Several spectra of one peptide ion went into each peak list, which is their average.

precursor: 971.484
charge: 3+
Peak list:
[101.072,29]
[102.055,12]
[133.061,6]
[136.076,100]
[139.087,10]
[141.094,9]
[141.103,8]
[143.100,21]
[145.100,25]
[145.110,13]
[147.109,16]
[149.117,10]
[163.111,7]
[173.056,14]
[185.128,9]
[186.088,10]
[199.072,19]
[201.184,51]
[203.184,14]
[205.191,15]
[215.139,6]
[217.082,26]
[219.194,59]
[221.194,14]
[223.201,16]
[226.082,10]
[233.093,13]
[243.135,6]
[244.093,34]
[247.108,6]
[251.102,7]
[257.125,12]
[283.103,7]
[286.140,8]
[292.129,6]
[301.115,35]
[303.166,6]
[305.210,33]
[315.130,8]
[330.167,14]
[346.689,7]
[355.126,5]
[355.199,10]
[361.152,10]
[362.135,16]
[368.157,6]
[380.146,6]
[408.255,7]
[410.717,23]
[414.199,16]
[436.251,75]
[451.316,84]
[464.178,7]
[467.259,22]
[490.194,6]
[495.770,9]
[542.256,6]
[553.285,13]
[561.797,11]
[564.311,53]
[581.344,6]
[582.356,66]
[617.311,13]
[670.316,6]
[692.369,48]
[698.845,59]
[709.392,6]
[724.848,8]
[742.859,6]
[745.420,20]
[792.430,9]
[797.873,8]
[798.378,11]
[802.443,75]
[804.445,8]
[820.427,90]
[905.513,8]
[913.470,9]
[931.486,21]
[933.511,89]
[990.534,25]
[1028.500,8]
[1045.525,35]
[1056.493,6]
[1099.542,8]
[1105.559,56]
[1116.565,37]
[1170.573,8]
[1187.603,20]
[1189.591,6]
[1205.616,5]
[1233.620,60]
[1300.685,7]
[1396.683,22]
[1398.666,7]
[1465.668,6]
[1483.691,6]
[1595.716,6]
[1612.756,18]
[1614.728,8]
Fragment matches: 451.316 is y1, 582.356 is y2, 745.420 is y3, 802.443 is y4, 931.486 is y5, 1045.525 is y6, 1116.565 is y7, 1187.603 is y8, 1300.685 is y9, 436.251 is b1, 564.311 is b2, 692.369 is b3, 820.427 is b4, 933.511 is b5, 990.534 is b6, 1105.559 is b7, 1233.620 is b8, 1396.683 is b9, 1612.756 is b11, 913.470 is y5-18, 1028.500 is y6-17, 1099.542 is y7-17, 1170.573 is y8-17, 1595.716 is b11-17, 408.255 is a1, 792.430 is a4, 905.513 is a5, 1205.616 is a8, 173.056 is int. GD, 185.128 is int. LA, 186.088 is int. AN, 199.072 is int. SE-18, 215.139 is int. EL-28, 217.082 is int. SE, 233.093 is int. YS-18, 243.135 is int. EL, 244.093 is int. DQ, 251.102 is int. YS, 257.125 is int. QQ, 286.140 is int. LGD, 292.129 is int. QY, 301.115 is int. GDQ, 315.130 is int. ANE, 330.167 is int. SEL, 362.135 is int. YSE-18, 380.146 is int. YSE, 414.199 is int. QLGD, 464.178 is int. GDQY, 101.072 is immonium Q, 102.055 is immonium E, 136.076 is immonium Y, 305.210 is intact tag
Top candidate: (+304.21)-MQQQLGDQYSELAANEGYMK(+304.21) - 99%
PTMs: an iTRAQ 8-plex tag on the N-terminus and an iTRAQ 8-plex tag on K20 | Formula: C111[13C]14H198N32[15N]2O41S2 | Calculated mass: 2911.4306 Da | Source protein: Periplasmic chaperone PpiD (ppiD, P0ADY1) | Species: Escherichia coli | Residues whose order the peaks leave open: S10-E11

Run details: Sample: Escherichia coli. Ions fragmented via HCD.